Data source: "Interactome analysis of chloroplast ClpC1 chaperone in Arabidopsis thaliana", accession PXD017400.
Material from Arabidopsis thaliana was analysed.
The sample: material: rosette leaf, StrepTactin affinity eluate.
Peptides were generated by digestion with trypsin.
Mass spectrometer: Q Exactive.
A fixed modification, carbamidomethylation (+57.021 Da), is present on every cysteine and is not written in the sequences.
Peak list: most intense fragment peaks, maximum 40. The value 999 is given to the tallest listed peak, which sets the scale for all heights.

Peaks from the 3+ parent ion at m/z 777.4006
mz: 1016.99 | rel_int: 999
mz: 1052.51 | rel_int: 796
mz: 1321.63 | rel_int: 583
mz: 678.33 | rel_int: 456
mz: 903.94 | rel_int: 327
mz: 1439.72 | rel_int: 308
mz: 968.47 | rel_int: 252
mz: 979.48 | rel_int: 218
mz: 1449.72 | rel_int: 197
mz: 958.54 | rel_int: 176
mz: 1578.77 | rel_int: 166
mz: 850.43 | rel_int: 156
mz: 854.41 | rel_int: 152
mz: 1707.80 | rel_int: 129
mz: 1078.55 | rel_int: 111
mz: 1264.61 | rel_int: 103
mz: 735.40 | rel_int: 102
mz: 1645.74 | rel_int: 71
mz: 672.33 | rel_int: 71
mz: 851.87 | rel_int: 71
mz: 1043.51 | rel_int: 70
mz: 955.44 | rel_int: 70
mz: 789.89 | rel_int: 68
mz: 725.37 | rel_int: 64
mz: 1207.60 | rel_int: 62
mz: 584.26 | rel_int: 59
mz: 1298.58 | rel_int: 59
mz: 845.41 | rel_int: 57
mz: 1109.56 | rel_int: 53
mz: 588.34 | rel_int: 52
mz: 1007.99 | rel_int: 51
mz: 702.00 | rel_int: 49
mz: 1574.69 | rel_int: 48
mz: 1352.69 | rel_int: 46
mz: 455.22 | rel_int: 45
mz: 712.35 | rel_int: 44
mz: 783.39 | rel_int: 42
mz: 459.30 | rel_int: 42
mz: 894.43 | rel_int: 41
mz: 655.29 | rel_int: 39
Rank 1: LIAPEVEEKGGEVEDFEQLAK, very high, 99%
PTMs: none; Elemental formula: C103H164N24O37; Precursor mass error: +4.7 ppm; Share of listed intensity explained: 81%; Bonds covered: 15 of 20; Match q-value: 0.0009; Cleavage: one end was not made by the enzyme
Peak assignments: 455.22 = internal PEVE; 459.30 = y4; 584.26 = internal PEVEE; 588.34 = y5; 678.33 = y18³⁺; 725.37 = y13²⁺; 735.40 = y6; 789.89 = y14²⁺; 845.41 = y15-H2O²⁺; 850.43 = y7; 854.41 = y15²⁺; 903.94 = y16²⁺; 968.47 = y17²⁺; 979.48 = y8; 1007.99 = y18-H2O²⁺; 1016.99 = y18²⁺; 1043.51 = y19-H2O²⁺; 1052.51 = y19²⁺; 1078.55 = y9; 1264.61 = y11; 1321.63 = y12; 1449.72 = y13; 1578.77 = y14; 1707.80 = y15